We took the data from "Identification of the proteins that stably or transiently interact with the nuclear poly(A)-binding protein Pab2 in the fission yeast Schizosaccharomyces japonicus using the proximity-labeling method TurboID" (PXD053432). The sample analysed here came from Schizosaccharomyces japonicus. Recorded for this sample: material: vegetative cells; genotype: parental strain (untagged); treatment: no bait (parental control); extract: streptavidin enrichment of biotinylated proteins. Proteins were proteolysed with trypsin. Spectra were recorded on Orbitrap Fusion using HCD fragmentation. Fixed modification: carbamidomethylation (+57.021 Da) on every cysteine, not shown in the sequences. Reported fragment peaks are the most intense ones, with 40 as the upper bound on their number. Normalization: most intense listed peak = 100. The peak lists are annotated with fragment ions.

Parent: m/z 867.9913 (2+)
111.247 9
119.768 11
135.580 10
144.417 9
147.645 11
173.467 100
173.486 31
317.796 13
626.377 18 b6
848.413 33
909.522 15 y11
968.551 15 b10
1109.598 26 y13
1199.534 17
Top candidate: KVEAVVAEAAPAAAAAPAK
Posterior probability: 0.60
Measured neutral mass: 1733.968 Da